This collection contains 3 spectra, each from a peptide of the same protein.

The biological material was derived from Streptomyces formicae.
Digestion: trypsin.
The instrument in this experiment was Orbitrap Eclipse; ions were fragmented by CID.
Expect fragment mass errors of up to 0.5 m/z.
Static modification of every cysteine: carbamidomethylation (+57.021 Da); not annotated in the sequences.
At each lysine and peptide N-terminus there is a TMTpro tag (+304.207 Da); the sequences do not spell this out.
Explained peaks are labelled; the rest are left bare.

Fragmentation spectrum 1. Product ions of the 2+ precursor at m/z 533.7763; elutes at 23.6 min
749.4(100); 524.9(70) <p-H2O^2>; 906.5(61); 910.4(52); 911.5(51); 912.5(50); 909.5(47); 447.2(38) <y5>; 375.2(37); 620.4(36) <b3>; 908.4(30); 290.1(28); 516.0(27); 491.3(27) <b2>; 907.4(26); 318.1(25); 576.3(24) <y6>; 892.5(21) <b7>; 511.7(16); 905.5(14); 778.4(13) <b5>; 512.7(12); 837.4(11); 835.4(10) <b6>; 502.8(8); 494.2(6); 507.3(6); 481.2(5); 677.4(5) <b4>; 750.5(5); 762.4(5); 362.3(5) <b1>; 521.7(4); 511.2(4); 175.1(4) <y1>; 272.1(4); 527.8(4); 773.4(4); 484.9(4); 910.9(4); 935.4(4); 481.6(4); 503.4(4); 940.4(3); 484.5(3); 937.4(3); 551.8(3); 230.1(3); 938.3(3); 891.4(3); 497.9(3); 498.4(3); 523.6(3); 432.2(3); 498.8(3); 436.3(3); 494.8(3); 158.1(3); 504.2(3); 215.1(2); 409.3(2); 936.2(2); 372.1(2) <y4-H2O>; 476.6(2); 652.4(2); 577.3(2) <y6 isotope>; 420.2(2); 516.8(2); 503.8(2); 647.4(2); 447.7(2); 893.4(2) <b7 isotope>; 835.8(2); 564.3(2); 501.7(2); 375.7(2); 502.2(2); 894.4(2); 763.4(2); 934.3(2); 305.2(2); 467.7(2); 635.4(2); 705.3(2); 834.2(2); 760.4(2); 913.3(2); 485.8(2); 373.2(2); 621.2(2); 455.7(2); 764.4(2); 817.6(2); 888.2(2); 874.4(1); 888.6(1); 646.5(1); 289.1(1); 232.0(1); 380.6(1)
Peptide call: GEEGTGGR
Match confidence: very high

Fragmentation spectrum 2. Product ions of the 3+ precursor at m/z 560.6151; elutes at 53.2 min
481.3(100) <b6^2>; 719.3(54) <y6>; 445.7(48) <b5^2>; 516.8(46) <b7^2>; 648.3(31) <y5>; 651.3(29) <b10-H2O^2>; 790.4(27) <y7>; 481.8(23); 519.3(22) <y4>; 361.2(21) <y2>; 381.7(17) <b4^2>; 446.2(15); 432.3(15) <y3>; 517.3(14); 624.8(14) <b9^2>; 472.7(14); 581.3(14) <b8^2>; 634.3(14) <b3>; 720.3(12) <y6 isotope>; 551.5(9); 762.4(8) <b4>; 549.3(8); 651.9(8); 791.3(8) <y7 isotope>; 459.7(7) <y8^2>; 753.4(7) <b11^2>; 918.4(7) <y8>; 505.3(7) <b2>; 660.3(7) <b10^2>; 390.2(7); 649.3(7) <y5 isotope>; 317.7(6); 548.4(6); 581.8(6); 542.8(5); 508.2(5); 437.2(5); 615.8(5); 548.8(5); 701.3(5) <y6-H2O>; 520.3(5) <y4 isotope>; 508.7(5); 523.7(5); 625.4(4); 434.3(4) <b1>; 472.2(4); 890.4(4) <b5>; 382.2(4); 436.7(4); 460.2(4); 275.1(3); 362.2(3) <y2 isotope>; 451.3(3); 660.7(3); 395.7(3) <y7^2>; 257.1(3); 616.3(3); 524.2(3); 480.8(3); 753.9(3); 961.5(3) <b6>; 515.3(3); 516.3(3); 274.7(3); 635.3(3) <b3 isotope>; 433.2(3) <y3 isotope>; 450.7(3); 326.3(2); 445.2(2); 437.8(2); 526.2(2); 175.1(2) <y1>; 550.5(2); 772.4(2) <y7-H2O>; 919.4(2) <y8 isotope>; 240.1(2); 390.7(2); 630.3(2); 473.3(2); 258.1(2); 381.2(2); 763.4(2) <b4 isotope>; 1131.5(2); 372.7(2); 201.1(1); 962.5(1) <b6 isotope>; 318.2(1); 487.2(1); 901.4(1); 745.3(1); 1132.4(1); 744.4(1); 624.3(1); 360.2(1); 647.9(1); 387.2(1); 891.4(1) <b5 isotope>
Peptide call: EAEQQAAESAWR
Match confidence: very high

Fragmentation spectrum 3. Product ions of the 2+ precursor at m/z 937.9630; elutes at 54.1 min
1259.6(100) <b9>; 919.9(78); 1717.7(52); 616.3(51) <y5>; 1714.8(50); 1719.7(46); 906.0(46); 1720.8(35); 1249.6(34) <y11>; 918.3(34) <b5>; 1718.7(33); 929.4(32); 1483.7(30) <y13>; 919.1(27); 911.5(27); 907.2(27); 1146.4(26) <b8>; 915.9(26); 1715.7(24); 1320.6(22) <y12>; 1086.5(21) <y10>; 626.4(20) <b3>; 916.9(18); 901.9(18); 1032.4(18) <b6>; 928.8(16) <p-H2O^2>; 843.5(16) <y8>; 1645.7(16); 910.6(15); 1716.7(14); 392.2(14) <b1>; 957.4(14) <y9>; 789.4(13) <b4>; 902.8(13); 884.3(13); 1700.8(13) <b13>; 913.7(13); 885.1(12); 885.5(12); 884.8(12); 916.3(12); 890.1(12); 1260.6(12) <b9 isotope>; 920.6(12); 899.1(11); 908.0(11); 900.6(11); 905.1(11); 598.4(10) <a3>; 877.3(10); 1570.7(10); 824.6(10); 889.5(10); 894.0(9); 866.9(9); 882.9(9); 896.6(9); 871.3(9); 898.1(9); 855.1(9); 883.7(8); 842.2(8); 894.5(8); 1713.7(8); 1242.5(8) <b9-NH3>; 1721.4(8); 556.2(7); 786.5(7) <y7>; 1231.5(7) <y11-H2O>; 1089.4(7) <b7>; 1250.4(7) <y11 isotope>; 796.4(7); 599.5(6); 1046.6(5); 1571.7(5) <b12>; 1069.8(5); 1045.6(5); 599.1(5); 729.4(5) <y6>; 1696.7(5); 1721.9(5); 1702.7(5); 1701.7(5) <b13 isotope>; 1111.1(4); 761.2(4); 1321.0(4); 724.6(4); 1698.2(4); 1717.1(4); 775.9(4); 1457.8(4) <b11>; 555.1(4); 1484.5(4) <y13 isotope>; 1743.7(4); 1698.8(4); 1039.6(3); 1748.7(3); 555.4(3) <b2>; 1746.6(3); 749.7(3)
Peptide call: SYAYENGGLPTNER
Match confidence: very high

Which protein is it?
Ribonuclease 3 (rnc, A0A291QGE3).

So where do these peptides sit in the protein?
SYAYENGGLPTNER (49-62), GEEGTGGR (122-129), EAEQQAAESAWR (231-242).

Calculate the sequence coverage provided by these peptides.
In residues: 34 of 273, or 12%.